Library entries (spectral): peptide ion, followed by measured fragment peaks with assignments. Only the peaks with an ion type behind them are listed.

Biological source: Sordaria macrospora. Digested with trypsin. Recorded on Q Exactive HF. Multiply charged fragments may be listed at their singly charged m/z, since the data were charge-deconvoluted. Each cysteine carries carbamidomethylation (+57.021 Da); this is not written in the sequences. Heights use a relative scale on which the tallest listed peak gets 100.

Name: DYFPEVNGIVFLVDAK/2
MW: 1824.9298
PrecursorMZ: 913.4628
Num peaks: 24
129.103 10 y_1-H2O
136.076 17 imm(Y)
147.113 11 y_1
199.107 18 internal PE-CO
201.123 9 y_2-NH3
218.150 14 y_2
227.102 43 internal PE
251.103 71 a_2
279.098 43 b_2
326.171 26 internal PEV
333.178 13 y_3
374.171 6 internal FPE
432.243 9 y_4
440.213 7 internal PEVN
545.329 9 y_5
610.318 9 internal PEVNGI
692.395 31 y_6
774.419 8 y_14++
791.463 28 y_7
961.580 15 y_9
1075.613 39 y_10
1174.687 19 y_11
1303.731 11 y_12
1400.778 100 y_13
Conf.: probable